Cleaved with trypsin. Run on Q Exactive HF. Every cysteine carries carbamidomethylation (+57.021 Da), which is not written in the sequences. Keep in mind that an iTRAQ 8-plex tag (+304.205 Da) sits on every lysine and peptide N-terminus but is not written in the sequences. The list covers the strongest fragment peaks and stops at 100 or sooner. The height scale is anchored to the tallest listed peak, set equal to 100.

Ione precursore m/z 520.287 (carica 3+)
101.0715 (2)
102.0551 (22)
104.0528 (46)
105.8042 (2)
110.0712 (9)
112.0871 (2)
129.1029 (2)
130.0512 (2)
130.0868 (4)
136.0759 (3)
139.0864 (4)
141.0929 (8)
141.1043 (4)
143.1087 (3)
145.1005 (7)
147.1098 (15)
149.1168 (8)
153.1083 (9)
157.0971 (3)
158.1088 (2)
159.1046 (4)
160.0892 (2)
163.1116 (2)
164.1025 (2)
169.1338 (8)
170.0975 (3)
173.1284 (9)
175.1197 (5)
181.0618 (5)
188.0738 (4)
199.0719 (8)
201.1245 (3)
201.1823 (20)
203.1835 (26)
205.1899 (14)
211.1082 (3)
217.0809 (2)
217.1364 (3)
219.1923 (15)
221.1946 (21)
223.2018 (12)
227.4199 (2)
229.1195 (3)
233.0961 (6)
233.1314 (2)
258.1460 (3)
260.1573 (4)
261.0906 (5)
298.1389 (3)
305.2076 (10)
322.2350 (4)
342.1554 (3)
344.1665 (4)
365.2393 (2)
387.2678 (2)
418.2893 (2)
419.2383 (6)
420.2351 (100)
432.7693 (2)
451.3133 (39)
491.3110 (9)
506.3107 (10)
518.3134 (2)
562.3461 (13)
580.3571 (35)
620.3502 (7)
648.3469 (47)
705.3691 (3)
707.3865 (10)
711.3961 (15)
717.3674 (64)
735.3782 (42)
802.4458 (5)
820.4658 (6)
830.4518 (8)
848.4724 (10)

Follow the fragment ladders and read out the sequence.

For the precursor at m/z 520.287 in charge state 3+, the neutral mass is 1557.839 Da.

The y ions, taken from the C-terminus, build up from water plus a proton (19.018):
y1 451.3133: +432.2955 = K(+304.21)
y2 580.3571: +129.0438 = E
y3 711.3961: +131.0390 = M
Last y ion to whole peptide (MH+): 847.45 = a stretch that the mass alone does not identify

We read the b series from the N-terminus, starting from a proton (1.007):
b1 420.2351: +419.2278 = D with the terminal +304.21
b3 648.3469: +228.1118 = possibly D + L/I, or E + V, or M + P
b4 735.3782: +87.0313 = S

b 735.3782 plus y 711.3961 differs from the neutral mass plus two protons by 113.08 = L/I

What the steps support is D<228.1118>SLMEK; they leave the rest open. Any L could be I.

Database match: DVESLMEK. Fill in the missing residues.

228.1118 Da is VE, whose residues add up to 228.111.
The whole peptide comes to 1557.853 Da, against 1557.839 measured.

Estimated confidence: very strong, 99%
Ion assignments:
mz,ion
451.3133,y1
580.3571,y2
711.3961,y3
420.2351,b1
648.3469,b3
735.3782,b4
562.3461,y2-H2O
717.3674,b4-H2O
830.4518,b5-H2O
491.3110,a2
620.3502,a3
707.3865,a4
199.0719,internal-ES-H2O
217.0809,internal-ES
233.0961,internal-ME-CO
261.0906,internal-ME
102.0551,immonium E
104.0528,immonium M